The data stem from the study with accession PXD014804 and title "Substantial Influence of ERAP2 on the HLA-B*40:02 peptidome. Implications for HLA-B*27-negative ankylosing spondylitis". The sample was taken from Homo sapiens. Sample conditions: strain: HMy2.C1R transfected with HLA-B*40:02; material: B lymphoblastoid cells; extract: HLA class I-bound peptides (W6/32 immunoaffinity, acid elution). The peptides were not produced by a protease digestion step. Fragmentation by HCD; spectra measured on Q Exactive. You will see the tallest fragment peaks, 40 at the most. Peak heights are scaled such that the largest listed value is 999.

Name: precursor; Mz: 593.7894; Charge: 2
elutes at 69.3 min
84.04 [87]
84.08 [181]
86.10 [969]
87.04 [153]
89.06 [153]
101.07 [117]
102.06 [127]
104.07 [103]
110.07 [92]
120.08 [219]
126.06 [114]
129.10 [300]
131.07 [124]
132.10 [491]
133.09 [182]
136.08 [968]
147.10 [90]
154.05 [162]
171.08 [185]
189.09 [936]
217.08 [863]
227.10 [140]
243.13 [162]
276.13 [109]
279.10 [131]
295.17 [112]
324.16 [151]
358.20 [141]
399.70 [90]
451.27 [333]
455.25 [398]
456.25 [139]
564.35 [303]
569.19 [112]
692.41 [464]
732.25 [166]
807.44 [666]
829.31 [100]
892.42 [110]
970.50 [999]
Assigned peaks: [(132.10, "y1 +I"), (295.17, "y2 +Y"), (451.27, "y3 +R"), (564.35, "y4 +I"), (692.41, "y5 +Q"), (807.44, "y6 +D"), (970.50, "y7 +Y"), (217.08, "b2 +SE"), (892.42, "b7"), (189.09, "a2"), (279.10, "internal YD"), (84.04, "E-18 immonium"), (86.10, "L/I immonium"), (101.07, "Q immonium"), (102.06, "E immonium"), (136.08, "Y immonium")]
Best match: SEYDQIRYI, firm
Calculated monoisotopic mass: 1185.5666 Da; Cleavages seen: 7 of 8; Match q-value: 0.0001